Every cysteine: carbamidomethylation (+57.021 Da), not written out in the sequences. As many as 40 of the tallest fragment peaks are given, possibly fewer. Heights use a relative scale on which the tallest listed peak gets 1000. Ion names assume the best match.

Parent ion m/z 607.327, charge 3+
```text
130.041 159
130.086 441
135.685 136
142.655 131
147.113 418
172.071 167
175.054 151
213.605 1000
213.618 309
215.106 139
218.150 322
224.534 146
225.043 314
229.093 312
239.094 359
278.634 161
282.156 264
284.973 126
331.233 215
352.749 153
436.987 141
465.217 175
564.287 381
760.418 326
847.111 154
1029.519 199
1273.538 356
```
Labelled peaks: 147.113 y1; 218.150 y2; 331.233 y3; 760.418 y7; 1029.519 y10; 172.071 b2; 229.093 b3; 465.217 b5; 564.287 b6; 130.086 y1-17
Top hit: GNGVHVVKPGDTVNDIAK
Reliability: 0.99
Share of listed intensity explained: 41%; Cleavages seen: 9 of 17; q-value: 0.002; From protein: Immunoglobulin G-binding protein A (spa, P38507); Protein positions: 411-428; Protein's organism: Staphylococcus aureus; Observed mass: 1818.959 Da; Residues the ladder does not order: G1-N2, V4-H5, V7-K8, P9-D11, T12-D15

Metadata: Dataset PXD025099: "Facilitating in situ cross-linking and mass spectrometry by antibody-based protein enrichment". Organism: Homo sapiens. Cleaved with trypsin. Fragment spectra were generated by HCD and measured on Q Exactive HF.